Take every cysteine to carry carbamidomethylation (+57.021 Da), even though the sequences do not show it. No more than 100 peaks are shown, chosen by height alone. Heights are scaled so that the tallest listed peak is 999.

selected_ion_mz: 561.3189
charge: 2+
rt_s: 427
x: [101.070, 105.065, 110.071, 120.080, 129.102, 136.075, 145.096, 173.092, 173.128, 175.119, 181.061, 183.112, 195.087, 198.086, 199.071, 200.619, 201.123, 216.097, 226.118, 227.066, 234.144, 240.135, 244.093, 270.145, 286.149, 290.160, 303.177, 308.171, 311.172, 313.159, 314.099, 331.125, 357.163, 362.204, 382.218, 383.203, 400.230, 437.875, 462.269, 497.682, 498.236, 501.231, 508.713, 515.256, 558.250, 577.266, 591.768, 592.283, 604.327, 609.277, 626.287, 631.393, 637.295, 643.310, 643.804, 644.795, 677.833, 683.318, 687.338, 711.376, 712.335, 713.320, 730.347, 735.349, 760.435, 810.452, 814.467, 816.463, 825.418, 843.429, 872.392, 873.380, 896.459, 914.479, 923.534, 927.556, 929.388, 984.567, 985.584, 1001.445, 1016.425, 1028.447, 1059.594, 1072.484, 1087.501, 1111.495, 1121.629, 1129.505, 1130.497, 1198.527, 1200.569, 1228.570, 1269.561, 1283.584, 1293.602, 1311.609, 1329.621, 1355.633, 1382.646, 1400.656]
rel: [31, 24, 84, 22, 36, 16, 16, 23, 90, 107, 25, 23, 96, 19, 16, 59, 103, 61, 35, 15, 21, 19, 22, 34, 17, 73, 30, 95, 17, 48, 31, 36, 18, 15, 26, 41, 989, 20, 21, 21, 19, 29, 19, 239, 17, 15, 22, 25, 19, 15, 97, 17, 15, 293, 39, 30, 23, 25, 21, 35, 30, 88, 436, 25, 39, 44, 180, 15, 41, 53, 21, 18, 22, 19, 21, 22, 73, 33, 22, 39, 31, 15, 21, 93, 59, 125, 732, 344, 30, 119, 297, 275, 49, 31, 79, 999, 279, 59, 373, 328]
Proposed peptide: HGLPILEQSK
Reliability: 90%
Modifications: none
Molecular formula: C50H84N14O15
Theoretical neutral mass: 1120.6241 Da
Mass error: -0.7 ppm
Share of listed intensity explained: 16%
Neutral mass: 1120.623 Da
Interpreted peaks: Imm-Q (101.07), Imm-H (110.07), y1-H2O (129.10), b2 (195.09), y2 (234.14), b3-H2O (290.16), b3 (308.17), y3 (362.20), y5 (604.33), b6 (631.39), b7 (760.44), y7 (814.47), y8 (927.56), y9 (984.57), p (1121.63)
Probable second peptide in the scan: LSSFYHHEAGVTALSQDPQR, 4+, precursor 561.53. Ions: y1 (175.12), b2 (201.12), y2 (303.18), y3 (400.23), y4 (515.26), y6 (730.35), b6 (735.35), y7 (843.43), b8 (1001.45), b9 (1072.48), b10 (1129.51), b11 (1228.57), b12 (1329.62), b13 (1400.66)

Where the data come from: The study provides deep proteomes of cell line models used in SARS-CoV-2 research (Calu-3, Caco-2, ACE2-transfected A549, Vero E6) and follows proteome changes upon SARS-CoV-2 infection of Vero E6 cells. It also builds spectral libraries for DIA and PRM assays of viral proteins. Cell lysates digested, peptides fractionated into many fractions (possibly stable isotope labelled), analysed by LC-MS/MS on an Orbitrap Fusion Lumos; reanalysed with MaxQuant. Sample conditions: material: cells. The peptides come from proteins digested with trypsin. The instrument was Orbitrap Fusion Lumos.